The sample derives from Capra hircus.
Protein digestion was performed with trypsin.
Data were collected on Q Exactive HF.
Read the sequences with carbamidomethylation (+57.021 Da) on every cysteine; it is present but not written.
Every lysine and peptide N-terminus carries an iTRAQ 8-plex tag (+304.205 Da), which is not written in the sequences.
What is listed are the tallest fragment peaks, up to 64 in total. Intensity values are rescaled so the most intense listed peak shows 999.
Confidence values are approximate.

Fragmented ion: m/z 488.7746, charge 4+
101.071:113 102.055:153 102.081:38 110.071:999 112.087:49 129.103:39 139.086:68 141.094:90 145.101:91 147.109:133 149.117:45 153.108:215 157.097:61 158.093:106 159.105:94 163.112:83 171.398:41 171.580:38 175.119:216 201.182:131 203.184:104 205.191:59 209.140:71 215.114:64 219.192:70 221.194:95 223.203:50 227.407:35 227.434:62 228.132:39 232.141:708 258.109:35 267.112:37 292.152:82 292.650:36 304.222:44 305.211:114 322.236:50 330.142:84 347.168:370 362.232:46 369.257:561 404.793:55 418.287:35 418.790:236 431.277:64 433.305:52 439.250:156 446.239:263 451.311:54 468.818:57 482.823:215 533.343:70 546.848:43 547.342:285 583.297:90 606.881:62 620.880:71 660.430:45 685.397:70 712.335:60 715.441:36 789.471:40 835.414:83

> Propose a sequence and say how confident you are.
KVQEFEHVN(deam)GR
P(correct): 99%

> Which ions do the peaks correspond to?
101.071: imm(Q) | 102.055: imm(E) | 110.071: imm(H) | 112.087: imm(R-NH3) | 158.093: y1-NH3+ | 175.119: y1+ | 215.114: y2-NH3+ | 232.141: y2+ | 258.109: QE internal | 292.152: y5++ | 305.211: cleaved tag | 330.142: y3-NH3+ | 347.168: y3+ | 369.257: b1++ | 418.790: b2++ | 446.239: y4+ | 482.823: b3++ | 547.342: b4++ | 583.297: y5+ | 620.880: b5++ | 685.397: b6++ | 712.335: y6+

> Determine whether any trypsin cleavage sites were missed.
1, located after K1.

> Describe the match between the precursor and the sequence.
Theoretical m/z = 488.7757, thus error = -2.2 ppm.

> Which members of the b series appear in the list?
b1, b2, b3, b4, b5 and b6.